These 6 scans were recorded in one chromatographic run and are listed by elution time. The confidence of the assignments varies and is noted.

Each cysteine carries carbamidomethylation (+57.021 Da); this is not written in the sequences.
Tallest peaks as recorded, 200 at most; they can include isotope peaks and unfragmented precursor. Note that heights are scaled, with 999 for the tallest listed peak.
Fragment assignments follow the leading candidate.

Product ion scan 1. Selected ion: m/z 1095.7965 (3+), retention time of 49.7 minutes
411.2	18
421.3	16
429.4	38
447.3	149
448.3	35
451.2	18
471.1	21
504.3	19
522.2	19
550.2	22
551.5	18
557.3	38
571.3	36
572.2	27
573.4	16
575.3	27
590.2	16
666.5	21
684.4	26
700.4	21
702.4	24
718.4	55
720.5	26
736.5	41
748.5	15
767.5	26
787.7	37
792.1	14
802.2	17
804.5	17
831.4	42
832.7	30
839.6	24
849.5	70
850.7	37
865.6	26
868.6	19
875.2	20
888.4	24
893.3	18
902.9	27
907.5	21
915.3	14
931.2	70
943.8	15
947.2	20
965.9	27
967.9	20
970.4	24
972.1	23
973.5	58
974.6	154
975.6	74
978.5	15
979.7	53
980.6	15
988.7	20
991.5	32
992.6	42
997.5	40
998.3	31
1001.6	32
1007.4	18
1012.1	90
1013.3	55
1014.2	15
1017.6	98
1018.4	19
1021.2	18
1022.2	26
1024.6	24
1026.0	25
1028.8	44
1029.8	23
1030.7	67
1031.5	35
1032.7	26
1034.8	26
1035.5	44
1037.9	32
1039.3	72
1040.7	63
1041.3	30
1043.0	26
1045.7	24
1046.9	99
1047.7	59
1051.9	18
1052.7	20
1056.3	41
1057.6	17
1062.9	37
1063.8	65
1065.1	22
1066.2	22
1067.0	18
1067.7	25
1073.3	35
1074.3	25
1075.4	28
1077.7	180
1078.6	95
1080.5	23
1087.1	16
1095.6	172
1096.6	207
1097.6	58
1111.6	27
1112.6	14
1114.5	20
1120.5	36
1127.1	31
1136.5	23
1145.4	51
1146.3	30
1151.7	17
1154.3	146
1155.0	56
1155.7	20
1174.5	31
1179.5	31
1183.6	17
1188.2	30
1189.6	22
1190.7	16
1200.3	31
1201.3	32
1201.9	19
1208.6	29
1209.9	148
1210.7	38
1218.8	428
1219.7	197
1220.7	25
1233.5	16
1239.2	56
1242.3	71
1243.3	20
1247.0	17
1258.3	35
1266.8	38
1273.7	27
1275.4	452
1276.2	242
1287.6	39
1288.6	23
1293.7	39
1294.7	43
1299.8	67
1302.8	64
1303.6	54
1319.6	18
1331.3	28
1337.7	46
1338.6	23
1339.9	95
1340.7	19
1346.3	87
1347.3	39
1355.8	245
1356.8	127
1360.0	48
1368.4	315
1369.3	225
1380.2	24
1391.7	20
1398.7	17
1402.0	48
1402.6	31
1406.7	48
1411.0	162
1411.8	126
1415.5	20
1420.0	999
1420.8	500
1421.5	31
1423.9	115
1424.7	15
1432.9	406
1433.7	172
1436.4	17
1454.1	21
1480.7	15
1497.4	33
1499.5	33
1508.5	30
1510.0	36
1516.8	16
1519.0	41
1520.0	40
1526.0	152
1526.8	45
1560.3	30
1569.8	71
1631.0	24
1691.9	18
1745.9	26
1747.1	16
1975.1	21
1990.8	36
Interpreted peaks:
| m/z | ion |
|---|---|
| 447.3 | y4 |
| 575.3 | y5 |
| 1174.5 | y10 |
| 1303.6 | y11 |
| 1154.3 | y20^2 |
| 1218.8 | y21^2 |
| 1275.4 | y22^2 |
| 1339.9 | y23^2 |
| 1368.4 | y24^2 |
| 1432.9 | y25^2 |
| 1526.0 | y27^2 |
| 550.2 | b5 |
| 849.5 | b8 |
| 1355.8 | b24^2 |
| 1420.0 | b25^2 |
| 1411.0 | b25-H2O^2 |
| 1012.1 | y27-H2O^3 or y27-NH3^3 |
| 1046.9 | y28^3 or b28^3 |
| 448.3 | y4+i |
Best candidate: FSGEEGEIEDDESGTEN(deam)REEKDNIQPTTE
Probability: 0.45
Other candidates: FSGEEGEIEDDESGTENREEKDN(deam)IQPTTE (0.40)
Positional isomers that this scan does not fully resolve.

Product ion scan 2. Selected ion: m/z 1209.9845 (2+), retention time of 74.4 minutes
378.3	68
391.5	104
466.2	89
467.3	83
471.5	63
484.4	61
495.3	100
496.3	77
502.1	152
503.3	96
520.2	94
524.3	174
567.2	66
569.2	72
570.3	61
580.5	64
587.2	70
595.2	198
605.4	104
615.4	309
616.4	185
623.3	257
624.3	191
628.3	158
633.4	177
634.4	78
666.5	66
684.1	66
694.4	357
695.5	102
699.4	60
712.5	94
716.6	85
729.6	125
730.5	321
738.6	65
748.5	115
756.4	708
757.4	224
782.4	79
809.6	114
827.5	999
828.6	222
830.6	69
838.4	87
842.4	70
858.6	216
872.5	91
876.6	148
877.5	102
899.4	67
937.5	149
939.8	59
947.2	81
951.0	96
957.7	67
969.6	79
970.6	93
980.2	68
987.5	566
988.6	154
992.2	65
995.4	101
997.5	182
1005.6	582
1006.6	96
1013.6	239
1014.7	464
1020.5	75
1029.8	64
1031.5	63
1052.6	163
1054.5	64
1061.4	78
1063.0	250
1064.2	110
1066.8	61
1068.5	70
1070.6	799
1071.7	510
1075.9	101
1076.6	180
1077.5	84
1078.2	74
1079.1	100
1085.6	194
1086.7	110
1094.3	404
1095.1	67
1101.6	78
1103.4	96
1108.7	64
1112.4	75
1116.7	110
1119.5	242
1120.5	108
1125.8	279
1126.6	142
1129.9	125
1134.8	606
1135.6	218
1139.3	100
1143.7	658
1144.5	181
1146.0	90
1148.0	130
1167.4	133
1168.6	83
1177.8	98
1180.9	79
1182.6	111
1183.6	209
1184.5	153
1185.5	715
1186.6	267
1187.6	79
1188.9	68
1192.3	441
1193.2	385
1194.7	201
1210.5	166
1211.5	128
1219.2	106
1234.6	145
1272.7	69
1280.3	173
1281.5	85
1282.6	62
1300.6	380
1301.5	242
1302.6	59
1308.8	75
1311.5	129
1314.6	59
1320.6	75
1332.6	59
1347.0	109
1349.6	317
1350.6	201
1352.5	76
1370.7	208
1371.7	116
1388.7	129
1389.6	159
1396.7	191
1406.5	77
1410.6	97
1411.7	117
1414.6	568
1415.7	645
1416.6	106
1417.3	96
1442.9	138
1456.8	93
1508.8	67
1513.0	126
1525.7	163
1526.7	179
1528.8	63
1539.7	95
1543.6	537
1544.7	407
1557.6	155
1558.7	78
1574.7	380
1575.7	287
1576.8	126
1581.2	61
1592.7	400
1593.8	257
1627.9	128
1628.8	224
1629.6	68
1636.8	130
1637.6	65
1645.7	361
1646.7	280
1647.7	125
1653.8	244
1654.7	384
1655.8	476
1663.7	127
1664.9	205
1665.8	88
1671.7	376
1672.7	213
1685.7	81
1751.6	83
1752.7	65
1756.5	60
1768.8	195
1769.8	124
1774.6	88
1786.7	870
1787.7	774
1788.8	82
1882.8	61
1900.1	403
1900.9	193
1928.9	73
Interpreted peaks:
| m/z | ion |
|---|---|
| 628.3 | y5 |
| 699.4 | y6 |
| 756.4 | y7 |
| 827.5 | y8 |
| 1013.6 | y9 |
| 1070.6 | y10 |
| 1185.5 | y11 |
| 1300.6 | y12 |
| 1414.6 | y13 |
| 1543.6 | y14 |
| 1671.7 | y15 |
| 1786.7 | y16 |
| 1014.7 | y18^2 |
| 520.2 | b4 |
| 633.4 | b5 |
| 748.5 | b6 |
| 1005.6 | b8 |
| 1119.5 | b9 |
| 1234.6 | b10 |
| 1349.6 | b11 |
| 1406.5 | b12 |
| 1592.7 | b13 |
| 1663.7 | b14 |
| 1928.9 | b17 |
| 1094.3 | b19^2 |
| 1143.7 | b20^2 |
| 1396.7 | y13-H2O |
| 1525.7 | y14-H2O |
| 1526.7 | y14-NH3 |
| 1653.8 | y15-H2O |
| 1768.8 | y16-H2O |
| 1882.8 | y17-NH3 |
| 615.4 | b5-H2O |
| 987.5 | b8-H2O |
| 1101.6 | b9-H2O |
| 1332.6 | b11-NH3 |
| 1389.6 | b12-NH3 |
| 1574.7 | b13-H2O |
| 605.4 | a5 |
| 634.4 | b5+i |
| 757.4 | y7+i |
| 828.6 | y8+i |
| 1006.6 | b8+i |
| 1071.7 | y10+i |
| 1120.5 | b9+i |
| 1186.6 | y11+i |
| 1301.5 | y12+i |
| 1350.6 | b11+i |
| 1544.7 | y14+i |
| 1593.8 | b13+i |
| 1672.7 | y15+i |
| 1787.7 | y16+i |
Best candidate: EFDQLDQENDDGWAGAHEEVD
Probability: 0.99

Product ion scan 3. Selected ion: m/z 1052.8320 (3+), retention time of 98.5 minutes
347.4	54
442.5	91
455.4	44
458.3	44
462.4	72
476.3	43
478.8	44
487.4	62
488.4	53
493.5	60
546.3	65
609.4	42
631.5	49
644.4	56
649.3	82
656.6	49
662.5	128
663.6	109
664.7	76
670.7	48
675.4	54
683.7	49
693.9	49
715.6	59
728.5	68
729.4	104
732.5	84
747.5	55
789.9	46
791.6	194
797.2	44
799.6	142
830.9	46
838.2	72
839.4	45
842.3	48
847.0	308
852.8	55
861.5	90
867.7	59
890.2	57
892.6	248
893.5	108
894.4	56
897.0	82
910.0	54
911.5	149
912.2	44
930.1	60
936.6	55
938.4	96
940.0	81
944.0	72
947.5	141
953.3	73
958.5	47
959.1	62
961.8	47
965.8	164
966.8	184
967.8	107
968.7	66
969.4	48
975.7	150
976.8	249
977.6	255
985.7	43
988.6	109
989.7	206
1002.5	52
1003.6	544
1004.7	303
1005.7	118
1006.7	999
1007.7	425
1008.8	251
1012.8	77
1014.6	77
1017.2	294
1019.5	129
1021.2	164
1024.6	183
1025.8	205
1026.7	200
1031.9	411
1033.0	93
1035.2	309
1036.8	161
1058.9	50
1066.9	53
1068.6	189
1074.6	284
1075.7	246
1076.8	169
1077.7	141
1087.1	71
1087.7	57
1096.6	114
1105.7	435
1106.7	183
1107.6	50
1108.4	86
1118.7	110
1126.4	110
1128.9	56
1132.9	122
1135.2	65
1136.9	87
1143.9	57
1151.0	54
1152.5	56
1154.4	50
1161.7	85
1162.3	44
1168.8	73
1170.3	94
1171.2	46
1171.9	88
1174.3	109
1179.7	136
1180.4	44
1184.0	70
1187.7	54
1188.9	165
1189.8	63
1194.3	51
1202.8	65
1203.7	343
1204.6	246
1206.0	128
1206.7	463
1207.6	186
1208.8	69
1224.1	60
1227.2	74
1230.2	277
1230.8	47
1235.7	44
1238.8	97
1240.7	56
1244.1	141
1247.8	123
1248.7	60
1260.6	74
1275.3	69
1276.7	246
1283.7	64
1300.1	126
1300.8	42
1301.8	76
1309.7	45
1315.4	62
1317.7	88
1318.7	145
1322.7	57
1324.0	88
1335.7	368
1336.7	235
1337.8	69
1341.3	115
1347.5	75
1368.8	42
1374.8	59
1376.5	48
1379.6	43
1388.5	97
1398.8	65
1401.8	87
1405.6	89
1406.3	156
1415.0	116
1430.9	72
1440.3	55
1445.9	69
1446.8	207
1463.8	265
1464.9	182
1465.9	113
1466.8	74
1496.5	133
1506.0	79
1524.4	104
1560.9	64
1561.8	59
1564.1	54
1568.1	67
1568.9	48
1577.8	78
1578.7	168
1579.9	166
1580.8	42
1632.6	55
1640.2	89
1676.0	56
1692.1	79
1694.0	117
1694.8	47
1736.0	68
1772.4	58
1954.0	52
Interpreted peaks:
| m/z | ion |
|---|---|
| 347.4 | y3 |
| 476.3 | y4 |
| 662.5 | y5 |
| 791.6 | y6 |
| 892.6 | y7 |
| 1006.7 | y8 |
| 1105.7 | y9 |
| 1206.7 | y10 |
| 1335.7 | y11 |
| 1463.8 | y12 |
| 1578.7 | y13 |
| 1300.1 | y23^2 |
| 442.5 | b4 |
| 799.6 | b7 |
| 1003.6 | b9 |
| 1074.6 | b10 |
| 1203.7 | b11 |
| 1317.7 | b13 |
| 1577.8 | b15 |
| 975.7 | b18^2 |
| 1132.9 | b21^2 |
| 1247.8 | b23^2 |
| 644.4 | y5-H2O |
| 988.6 | y8-H2O |
| 1087.7 | y9-H2O |
| 1318.7 | y11-NH3 |
| 1170.3 | y21-H2O^2 |
| 1406.3 | y25-H2O^2 |
| 1017.2 | b19-H2O^2 |
| 1174.3 | b22-H2O^2 |
| 1238.8 | b23-H2O^2 |
| 1496.5 | b27-H2O^2 |
| 893.5 | y7+i |
| 1004.7 | b9+i |
| 1007.7 | y8+i |
| 1106.7 | y9+i |
| 1204.6 | b11+i |
| 1207.6 | y10+i |
| 1336.7 | y11+i |
| 1579.9 | y13+i |
Best candidate: VKVDDLEGFAEGGM(ox)IDQETVNTEWETVK isolated at M+1
Probability: 0.70
Other candidates: VKVDDLEGFAEGGM(ox)IDQ(deam)ETVNTEWETVK (0.05)
The extra dalton could be deamidation or an isotope peak.

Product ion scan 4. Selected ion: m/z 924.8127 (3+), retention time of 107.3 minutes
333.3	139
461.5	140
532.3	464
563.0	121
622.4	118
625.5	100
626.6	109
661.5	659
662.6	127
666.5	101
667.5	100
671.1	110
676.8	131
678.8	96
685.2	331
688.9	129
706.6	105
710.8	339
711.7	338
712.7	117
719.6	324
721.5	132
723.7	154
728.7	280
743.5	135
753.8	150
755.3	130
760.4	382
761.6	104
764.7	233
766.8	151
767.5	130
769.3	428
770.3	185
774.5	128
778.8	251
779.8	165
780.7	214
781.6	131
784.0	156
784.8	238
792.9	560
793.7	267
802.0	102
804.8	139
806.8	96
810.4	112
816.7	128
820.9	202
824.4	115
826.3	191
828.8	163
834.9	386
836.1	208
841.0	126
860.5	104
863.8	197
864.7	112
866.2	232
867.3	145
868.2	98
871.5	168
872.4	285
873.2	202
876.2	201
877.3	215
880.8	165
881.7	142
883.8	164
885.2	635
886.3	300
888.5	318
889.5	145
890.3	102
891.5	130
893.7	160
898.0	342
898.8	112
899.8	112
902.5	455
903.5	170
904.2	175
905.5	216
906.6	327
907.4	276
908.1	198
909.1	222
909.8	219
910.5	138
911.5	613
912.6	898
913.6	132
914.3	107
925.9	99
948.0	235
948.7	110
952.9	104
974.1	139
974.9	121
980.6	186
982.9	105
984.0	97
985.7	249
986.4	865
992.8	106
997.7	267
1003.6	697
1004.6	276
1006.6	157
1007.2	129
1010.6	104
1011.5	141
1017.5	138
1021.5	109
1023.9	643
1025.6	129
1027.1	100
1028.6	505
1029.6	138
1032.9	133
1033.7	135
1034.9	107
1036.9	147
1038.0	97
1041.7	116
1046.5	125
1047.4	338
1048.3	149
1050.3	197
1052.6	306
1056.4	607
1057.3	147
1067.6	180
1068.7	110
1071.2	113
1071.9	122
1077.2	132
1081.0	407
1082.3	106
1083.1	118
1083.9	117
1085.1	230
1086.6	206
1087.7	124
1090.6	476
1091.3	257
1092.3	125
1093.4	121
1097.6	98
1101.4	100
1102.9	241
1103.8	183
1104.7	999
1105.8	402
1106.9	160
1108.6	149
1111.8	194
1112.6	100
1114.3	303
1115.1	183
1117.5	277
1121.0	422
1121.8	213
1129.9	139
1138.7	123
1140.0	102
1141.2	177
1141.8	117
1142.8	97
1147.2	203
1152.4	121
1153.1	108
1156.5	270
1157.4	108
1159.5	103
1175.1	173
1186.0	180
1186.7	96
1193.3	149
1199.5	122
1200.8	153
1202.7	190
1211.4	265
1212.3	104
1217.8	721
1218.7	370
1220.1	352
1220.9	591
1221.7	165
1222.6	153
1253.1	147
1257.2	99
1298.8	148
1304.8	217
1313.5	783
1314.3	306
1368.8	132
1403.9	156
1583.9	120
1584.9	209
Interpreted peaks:
| m/z | ion |
|---|---|
| 333.3 | y3 |
| 532.3 | y5 |
| 661.5 | y6 |
| 760.4 | y7 |
| 888.5 | y8 |
| 1003.6 | y9 |
| 1104.7 | y10 |
| 1217.8 | y11 |
| 1403.9 | y13 |
| 1028.6 | b9 |
| 1368.8 | b12 |
| 685.2 | b12^2 |
| 728.7 | b13^2 |
| 834.9 | b15^2 |
| 885.2 | b16^2 |
| 1056.4 | b19^2 |
| 1121.0 | b20^2 |
| 1156.5 | b21^2 |
| 1313.5 | b24^2 |
| 911.5 | b8-H2O |
| 1010.6 | b9-H2O |
| 1047.4 | b19-H2O^2 |
| 1141.8 | b10 or y21-H2O^2 |
| 662.6 | y6+i |
| 761.6 | y7+i |
| 889.5 | y8+i |
| 1004.6 | y9+i |
| 1029.6 | b9+i |
| 1105.8 | y10+i |
| 1218.7 | y11+i |
Best candidate: LENDKESLVLQVSVLTDQVEAQGEK isolated at M+1
Probability: 0.45
Other candidates: LENDKESLVLQ(deam)VSVLTDQVEAQGEK (0.35); LEN(deam)DKESLVLQVSVLTDQVEAQGEK (0.05)

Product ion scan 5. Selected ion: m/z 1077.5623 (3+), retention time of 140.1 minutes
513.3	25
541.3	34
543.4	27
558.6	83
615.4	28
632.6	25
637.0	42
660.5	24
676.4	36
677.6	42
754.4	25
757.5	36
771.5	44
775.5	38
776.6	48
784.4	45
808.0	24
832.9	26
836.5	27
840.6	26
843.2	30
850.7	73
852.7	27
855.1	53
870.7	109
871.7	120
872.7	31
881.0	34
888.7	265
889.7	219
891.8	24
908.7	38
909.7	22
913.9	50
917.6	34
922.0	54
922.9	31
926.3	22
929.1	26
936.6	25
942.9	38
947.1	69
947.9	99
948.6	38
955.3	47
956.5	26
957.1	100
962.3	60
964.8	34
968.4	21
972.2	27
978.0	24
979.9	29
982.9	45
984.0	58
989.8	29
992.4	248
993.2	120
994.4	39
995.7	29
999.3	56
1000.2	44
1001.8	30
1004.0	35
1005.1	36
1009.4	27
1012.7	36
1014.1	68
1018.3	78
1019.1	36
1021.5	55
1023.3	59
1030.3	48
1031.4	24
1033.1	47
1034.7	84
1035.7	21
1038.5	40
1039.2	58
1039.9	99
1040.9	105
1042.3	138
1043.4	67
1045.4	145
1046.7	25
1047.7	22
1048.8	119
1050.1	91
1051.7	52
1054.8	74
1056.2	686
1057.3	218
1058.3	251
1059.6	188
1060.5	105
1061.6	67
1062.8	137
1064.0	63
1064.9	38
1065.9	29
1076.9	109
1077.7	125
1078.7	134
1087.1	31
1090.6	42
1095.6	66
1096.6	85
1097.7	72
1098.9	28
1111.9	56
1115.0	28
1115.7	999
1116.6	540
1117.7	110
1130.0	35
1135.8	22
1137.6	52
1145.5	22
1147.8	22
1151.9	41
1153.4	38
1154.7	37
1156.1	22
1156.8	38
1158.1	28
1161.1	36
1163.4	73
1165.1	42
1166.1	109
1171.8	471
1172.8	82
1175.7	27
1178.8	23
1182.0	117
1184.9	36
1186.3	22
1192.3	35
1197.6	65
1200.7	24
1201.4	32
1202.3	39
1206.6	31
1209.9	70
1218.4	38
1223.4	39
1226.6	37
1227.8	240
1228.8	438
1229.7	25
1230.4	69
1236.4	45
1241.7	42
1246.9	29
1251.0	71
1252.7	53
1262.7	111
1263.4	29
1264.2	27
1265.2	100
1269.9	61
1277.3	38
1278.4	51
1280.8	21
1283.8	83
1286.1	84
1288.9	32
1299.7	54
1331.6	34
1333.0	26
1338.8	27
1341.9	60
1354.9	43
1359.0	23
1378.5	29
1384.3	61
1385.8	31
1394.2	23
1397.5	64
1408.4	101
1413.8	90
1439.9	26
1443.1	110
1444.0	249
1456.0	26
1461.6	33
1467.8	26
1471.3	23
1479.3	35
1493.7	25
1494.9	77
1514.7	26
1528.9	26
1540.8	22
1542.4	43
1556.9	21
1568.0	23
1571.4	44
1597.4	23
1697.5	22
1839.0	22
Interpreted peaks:
| m/z | ion |
|---|---|
| 776.6 | y7 |
| 1115.7 | y11 |
| 558.6 | y11^2 |
| 1228.8 | y12 |
| 1299.7 | y13 |
| 1171.8 | y25^2 |
| 676.4 | b7 |
| 775.5 | b8 |
| 888.7 | b9 |
| 1058.3 | b23^2 |
| 1227.8 | b27^2 |
| 1443.1 | b31^2 |
| 870.7 | b9-H2O |
| 957.1 | b21-H2O^2 |
| 1116.6 | y11+i |
| 1229.7 | y12+i |
Best candidate: DVGFGSLVIPGGSVASN(deam)LATSALPAGNVFNAPTK isolated at M+1
Probability: 0.40

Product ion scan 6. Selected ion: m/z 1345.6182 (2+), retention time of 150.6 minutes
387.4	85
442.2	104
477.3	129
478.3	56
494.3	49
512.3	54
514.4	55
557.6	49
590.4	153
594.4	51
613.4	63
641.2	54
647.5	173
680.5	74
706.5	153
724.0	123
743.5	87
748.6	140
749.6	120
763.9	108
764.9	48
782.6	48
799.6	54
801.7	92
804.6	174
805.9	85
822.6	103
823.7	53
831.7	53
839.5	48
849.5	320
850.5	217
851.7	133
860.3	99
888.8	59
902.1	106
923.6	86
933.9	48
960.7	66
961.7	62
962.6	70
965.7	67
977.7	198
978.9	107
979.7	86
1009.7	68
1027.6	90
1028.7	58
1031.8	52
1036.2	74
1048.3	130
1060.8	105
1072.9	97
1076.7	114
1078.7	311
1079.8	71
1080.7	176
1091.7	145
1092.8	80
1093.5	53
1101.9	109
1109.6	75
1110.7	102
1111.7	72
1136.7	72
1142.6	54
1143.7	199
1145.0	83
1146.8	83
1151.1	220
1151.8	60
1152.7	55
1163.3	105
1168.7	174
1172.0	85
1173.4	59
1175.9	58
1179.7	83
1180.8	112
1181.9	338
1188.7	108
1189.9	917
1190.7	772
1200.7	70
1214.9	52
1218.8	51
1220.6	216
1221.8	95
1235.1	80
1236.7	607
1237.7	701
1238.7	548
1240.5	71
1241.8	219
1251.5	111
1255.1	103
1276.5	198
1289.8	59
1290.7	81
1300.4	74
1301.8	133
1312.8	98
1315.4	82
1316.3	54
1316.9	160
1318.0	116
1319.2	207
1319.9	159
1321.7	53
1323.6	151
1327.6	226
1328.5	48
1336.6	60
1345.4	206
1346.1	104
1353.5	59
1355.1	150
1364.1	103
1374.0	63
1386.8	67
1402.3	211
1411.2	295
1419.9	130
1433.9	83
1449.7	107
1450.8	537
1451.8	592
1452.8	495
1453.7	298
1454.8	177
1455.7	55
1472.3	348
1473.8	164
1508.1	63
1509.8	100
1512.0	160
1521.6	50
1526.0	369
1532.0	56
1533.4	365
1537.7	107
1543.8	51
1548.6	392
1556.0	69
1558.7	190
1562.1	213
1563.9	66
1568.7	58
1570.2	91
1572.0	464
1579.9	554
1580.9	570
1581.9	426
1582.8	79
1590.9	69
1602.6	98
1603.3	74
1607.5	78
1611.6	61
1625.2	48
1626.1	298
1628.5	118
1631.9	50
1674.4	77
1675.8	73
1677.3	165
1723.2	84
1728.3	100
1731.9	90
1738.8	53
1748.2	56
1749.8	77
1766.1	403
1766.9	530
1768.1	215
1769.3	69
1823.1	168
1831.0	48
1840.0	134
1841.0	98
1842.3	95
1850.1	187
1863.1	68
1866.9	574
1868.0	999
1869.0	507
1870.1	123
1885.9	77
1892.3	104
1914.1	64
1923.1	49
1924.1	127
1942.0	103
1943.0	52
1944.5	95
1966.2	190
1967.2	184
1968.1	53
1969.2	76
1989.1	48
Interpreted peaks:
| m/z | ion |
|---|---|
| 477.3 | y4 |
| 590.4 | y5 |
| 647.5 | y6 |
| 748.6 | y7 |
| 849.5 | y8 |
| 1237.7 | y12 |
| 1451.8 | y14 |
| 1766.9 | y16 |
| 1868.0 | y17 |
| 822.6 | b7 |
| 923.6 | b8 |
| 1109.6 | b9 |
| 1509.8 | b13 |
| 1942.0 | b17 |
| 1563.9 | y15-NH3 |
| 1749.8 | y16-NH3 |
| 804.6 | b7-H2O |
| 1091.7 | b9-H2O |
| 1319.9 | b11-H2O |
| 1924.1 | b17-H2O |
| 594.4 | a5 |
| 1914.1 | a17 |
| 478.3 | y4+i |
| 823.7 | b7+i |
| 850.5 | y8+i |
| 1092.8 | b9-H2O+i |
| 1768.1 | y16+i |
| 1869.0 | y17+i |
| 1943.0 | b17+i |
Best candidate: YFPDVTVTWEVDGTTQ(deam)TTGIENSK isolated at M+1
Probability: 0.85

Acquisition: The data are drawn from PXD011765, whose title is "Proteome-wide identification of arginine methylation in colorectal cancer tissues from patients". The sample material stems from Homo sapiens. Recorded for this sample: material: colon tumour tissue, pooled from 10 patients; clinical group: colorectal cancer stage II and III. Protease: trypsin. Precursors were fragmented using CID; instrument: LTQ Orbitrap Velos. Fragments were measured at unit resolution, so match them within 0.5 m/z.